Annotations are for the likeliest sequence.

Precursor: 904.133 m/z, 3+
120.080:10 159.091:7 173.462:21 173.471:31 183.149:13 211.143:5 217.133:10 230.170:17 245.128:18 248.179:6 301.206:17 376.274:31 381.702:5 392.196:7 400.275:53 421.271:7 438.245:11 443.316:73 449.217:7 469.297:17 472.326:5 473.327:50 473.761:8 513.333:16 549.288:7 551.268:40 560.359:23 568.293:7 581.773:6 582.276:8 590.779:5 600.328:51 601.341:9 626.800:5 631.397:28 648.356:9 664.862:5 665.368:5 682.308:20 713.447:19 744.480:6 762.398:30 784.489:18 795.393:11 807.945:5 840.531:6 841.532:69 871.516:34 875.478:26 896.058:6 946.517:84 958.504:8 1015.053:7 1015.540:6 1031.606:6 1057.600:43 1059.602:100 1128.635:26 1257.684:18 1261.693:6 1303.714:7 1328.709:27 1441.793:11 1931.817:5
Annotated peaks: 400.275: b(2), 1057.600: y(7), 551.268: b(3), 871.516: y(6), 376.274: y(1), 1328.709: y(10), 1128.635: y(8), 682.308: b(4), 713.447: y(4), 1257.684: y(9), 784.489: y(5), 230.170: whole tag, 301.206: b(1), 513.333: y(2), 1441.793: y(11), 795.393: b(5), 958.504: y(16)(2+), 1015.053: y(17)(2+), 159.091: Imm-W, 665.368: y(10)(2+) isotope, 664.862: y(10)(2+)
Best hit: (tmt)-AVC(triox)MLSNTTAIAEAWSALSHK(tmt)
Probability correct: 90%
Chemical formula: C111[13C]8H194N28[15N]2O37S2
Calculated mass: 2709.3872 Da
Matched intensity: 34%
Bonds covered: 15 of 20
Source protein: Tubulin alpha chain (CTHT_0015250, G0S1Y1)
Residues: 374-394
Observed mass: 2709.377 Da
Residues the ladder does not order: S6-A10, L18-S19

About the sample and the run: organism=Thermochaetoides thermophila. The protein sample was treated with trypsin for digestion. The peptide ions were fragmented by HCD; the mass spectrometer was Q Exactive Plus.